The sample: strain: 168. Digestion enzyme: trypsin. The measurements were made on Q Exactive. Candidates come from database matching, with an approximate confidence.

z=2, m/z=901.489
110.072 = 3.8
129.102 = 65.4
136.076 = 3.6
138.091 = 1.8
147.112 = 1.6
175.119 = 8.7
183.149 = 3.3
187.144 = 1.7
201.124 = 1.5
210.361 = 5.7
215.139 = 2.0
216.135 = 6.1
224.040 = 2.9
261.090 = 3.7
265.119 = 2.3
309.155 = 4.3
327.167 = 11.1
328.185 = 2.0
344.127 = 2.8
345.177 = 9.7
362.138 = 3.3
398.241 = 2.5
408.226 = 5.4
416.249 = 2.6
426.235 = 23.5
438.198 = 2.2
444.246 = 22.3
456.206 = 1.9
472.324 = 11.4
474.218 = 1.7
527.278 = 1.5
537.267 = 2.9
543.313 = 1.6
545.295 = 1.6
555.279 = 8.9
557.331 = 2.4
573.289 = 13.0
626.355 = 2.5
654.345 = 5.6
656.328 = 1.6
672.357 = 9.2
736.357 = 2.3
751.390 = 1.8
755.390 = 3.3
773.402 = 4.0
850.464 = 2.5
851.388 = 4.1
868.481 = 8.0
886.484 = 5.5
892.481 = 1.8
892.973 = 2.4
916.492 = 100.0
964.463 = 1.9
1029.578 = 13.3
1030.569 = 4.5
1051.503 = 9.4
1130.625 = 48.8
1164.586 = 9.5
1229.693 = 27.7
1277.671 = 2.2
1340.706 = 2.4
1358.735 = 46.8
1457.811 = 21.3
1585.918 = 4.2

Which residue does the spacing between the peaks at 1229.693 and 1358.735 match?
They sit 129.042 apart, and that matches glutamate (E) (residue mass 129.043).

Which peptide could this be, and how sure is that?
- ESKVEVTIPMTDLALR	99%

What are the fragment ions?
y8 (916.492), y10 (1130.625), y12 (1358.735), y11 (1229.693), b4-H2O (426.235), b4 (444.246), y13 (1457.811), y9 (1029.578), b5 (573.289), y4 (472.324), b3-H2O (327.167), b3 (345.177), b6 (672.357), b5-H2O (555.279), y1 (175.119), b8-H2O (868.481), internal SK (216.135), b6-H2O (654.345), b8 (886.484), b7 (773.402), b7-H2O (755.390), a4 (416.249), precursor-NH3++ (892.973), internal TI (215.139), internal VEV (328.185), precursor-H2O++ (892.481), internal TI-CO (187.144), a5 (545.295), internal VT (201.124)

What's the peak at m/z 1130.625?
At m/z 1130.625: y10, corresponding to the last 10 residues (TIPMTDLALR), charge 1+.

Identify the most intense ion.
The peak at m/z 916.492 comes from y8, that is, the last 8 residues (PMTDLALR), charge 1+.